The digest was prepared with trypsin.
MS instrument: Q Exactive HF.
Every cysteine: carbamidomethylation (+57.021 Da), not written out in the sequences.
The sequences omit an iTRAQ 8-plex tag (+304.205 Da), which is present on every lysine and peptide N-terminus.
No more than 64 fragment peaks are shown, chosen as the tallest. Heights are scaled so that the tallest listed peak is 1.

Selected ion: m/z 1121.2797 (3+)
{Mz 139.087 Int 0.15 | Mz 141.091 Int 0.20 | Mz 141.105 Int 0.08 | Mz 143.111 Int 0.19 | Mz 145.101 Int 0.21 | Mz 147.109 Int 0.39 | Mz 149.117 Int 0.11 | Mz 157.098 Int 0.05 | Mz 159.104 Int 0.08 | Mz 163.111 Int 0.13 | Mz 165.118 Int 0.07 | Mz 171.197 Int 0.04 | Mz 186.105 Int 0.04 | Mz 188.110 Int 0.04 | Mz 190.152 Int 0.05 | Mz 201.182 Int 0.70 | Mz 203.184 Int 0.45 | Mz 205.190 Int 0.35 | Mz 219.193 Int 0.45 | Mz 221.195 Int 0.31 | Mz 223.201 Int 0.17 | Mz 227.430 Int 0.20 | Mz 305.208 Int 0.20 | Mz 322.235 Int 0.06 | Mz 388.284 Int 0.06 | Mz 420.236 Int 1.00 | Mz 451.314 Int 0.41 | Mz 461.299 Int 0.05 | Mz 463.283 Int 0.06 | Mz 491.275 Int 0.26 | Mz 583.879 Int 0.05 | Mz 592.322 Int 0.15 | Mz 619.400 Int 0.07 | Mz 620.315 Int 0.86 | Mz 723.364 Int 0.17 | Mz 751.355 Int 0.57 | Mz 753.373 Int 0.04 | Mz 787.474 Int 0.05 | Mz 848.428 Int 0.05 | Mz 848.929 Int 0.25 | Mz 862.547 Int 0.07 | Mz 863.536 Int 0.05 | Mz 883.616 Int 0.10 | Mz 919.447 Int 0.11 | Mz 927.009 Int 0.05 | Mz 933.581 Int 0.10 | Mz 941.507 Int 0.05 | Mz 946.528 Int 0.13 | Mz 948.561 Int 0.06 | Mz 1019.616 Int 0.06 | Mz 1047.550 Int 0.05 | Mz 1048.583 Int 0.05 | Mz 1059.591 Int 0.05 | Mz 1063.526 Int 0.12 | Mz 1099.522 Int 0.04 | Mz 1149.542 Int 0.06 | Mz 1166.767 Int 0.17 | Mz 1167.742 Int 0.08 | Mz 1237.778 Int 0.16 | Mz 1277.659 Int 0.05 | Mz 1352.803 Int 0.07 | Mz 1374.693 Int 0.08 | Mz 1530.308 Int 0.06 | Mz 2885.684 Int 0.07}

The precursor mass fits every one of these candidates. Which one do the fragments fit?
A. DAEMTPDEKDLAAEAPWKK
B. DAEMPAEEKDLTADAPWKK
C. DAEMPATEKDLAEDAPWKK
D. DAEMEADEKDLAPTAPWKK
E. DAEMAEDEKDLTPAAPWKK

Choice C (DAEMPATEKDLAEDAPWKK). The b and y ions that match come to 10 for A, 13 for B, 15 for C, 10 for D and 10 for E.

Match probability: 0.99
Peak identities:
- 451.314: y1
- 883.616: y2
- 1166.767: y4
- 583.879: y4++
- 1237.778: y5
- 619.400: y5++
- 1352.803: y6
- 420.236: b1
- 491.275: b2
- 620.315: b3
- 751.355: b4
- 848.428: b5
- 919.447: b6
- 1149.542: b8
- 848.929: b10++
- 463.283: a2
- 592.322: a3
- 723.364: a4
- 787.474: int(APWK)